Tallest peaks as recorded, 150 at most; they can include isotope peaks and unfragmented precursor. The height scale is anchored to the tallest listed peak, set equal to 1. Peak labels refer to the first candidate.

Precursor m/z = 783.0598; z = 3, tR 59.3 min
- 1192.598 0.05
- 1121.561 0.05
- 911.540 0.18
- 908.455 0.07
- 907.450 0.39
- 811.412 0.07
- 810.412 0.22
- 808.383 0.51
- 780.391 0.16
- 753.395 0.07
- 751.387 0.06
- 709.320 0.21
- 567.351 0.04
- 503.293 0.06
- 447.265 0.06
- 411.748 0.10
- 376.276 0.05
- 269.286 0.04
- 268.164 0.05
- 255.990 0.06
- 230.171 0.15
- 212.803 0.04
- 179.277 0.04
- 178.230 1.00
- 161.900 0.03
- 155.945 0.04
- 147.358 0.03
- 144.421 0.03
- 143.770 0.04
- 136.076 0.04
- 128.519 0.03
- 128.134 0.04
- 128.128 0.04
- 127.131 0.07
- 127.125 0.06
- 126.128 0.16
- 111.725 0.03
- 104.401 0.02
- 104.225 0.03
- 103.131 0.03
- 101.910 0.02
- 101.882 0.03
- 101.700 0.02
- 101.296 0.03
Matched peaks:
503.29 y5
753.40 y7
810.41 y8
709.32 b4
808.38 b5
907.45 b6
1121.56 y11-CH4SO
1192.60 y12-CH4SO
780.39 a5
136.08 immonium Y
230.17 tag ion
126.13 tag reporter
127.13 tag reporter
127.13 tag reporter
128.13 tag reporter
128.13 tag reporter
811.41 y8 M+1
908.46 b6 M+1
Candidates:
* [+229.1629]-FDC[+57.0215]GVVIAADM[+15.9949]LGSYGSLAR: strong, 90%
Modifications: a TMT 6/10/11-plex tag on the N-terminus, carbamidomethylation on C3 and oxidation on M11
Molecular formula: C99[13C]4H164N25[15N]O32S2
Monoisotopic mass: 2346.1551 Da
Precursor mass error: +1.1 ppm
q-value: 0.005
Source protein: Proteasome subunit beta type-4 (Psmb4, P34067)
Position in protein: 60-79
Species: Rattus norvegicus

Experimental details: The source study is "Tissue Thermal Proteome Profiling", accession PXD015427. Source organism: Rattus norvegicus. Thermal proteome profiling is applied to tissues from animals dosed with the histone deacetylase inhibitor panobinostat, and to whole blood, to map proteome-wide thermal stability and organ-specific target and off-target engagement. Samples heated across a temperature range are multiplexed with TMT10 labels, so each run holds several temperature points. Proteins were subjected to digestion with trypsin. Fragment spectra were generated by HCD and measured on Q Exactive.